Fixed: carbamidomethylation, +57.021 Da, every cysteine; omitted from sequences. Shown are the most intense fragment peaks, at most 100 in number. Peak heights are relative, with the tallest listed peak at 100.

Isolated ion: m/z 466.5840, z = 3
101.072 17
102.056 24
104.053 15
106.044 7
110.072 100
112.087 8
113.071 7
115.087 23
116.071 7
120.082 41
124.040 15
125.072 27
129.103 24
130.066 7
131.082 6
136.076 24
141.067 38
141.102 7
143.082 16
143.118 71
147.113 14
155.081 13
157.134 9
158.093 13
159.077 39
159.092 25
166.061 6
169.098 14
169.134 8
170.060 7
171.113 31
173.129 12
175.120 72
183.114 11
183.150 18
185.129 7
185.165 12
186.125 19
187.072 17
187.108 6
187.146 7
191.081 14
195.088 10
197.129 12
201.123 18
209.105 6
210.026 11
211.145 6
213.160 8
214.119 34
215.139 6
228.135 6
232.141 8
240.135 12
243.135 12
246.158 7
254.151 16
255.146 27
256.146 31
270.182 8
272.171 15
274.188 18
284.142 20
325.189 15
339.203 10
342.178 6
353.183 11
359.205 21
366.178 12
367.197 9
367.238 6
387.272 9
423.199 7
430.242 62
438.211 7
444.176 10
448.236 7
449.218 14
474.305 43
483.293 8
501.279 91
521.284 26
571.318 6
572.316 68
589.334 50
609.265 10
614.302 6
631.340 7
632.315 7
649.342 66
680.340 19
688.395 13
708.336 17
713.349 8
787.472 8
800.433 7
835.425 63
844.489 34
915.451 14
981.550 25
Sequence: GLVNVDDIAAASPR, confident
PTMs: none; Calculated monoisotopic mass: 1396.7310 Da; Intensity explained: 30%; Cleavages seen: 11 of 13; Protein: Malyl-CoA lyase (mcl1, A0ABY3Z085); Species: Streptomyces rimosus; Measured neutral mass: 1396.730 Da; Residues the ladder does not order: G1-L2, N4-V5
Fragment ions:
112.087 Imm-R-NH3
143.118 a2
158.093 y1-NH3
171.113 b2
175.120 y1
214.119 internal AAA
255.146 y2-NH3
270.182 b3
272.171 y2
342.178 y3-NH3
359.205 y3
367.197 b4-NH3
430.242 y4
444.176 internal NVDD
483.293 b5
501.279 y5
572.316 y6
713.349 b7
800.433 y8
915.451 y9

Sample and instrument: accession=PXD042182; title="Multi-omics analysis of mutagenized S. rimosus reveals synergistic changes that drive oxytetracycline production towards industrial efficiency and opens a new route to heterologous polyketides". Sample source (organism): Streptomyces rimosus subsp. rimosus. Experimental condition: material: cells. The enzyme used for digestion was trypsin. Spectra were acquired on Q Exactive HF. The peak lists were processed by MaxQuant, which moves fragments of known charge to their 1+ m/z.